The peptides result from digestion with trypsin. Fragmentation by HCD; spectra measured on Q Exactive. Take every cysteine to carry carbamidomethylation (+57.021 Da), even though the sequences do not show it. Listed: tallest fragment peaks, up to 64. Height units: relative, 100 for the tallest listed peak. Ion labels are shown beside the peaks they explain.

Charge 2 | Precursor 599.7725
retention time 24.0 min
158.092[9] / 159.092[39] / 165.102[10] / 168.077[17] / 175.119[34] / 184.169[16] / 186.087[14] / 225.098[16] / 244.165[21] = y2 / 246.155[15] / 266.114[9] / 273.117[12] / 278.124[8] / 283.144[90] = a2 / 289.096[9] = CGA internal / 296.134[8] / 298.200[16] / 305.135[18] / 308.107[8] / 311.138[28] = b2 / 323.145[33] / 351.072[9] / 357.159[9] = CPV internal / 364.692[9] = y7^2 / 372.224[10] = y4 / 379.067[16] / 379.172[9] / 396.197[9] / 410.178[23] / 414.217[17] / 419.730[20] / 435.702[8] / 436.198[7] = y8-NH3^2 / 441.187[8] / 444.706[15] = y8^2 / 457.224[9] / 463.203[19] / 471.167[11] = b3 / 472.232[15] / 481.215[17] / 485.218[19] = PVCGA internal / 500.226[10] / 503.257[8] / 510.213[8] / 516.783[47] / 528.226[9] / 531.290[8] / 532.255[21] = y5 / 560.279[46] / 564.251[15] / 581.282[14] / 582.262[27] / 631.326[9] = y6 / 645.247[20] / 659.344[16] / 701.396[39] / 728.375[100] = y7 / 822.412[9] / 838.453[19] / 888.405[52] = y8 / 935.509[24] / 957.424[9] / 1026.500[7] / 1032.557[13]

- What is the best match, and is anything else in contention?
  YFCPVCGAPK (prob. 99%)

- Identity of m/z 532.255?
  The ion y5 gives the peak at m/z 532.255; it corresponds to the last 5 residues (CGAPK), charge 1+.

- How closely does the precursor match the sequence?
  Taking 599.7728 as the calculated m/z, the error equals -0.5 ppm.